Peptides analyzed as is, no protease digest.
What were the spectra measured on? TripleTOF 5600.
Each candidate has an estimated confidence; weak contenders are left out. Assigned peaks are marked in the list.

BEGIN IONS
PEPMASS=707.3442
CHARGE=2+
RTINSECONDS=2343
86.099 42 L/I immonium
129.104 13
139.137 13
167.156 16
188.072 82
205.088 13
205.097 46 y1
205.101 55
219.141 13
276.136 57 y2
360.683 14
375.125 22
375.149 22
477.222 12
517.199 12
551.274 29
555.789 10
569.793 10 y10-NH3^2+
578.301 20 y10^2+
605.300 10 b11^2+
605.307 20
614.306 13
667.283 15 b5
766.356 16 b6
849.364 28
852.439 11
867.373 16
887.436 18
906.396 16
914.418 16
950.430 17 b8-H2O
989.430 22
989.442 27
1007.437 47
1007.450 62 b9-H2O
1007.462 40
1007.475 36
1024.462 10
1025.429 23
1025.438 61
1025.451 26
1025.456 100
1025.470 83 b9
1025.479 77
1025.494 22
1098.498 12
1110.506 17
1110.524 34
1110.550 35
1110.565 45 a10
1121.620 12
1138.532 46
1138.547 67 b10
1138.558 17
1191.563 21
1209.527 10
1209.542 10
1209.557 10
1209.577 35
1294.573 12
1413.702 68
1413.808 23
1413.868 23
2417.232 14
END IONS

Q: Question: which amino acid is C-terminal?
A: Tryptophan (W).

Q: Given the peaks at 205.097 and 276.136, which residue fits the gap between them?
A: The interval measures 71.039 and matches alanine (A), residue mass 71.037.

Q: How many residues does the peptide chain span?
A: A total of 12 residues.

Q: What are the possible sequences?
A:
1. EEHRDVTTGIAW | 99%

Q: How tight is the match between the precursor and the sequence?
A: The computed m/z is 707.3415; the error is therefore +3.8 ppm.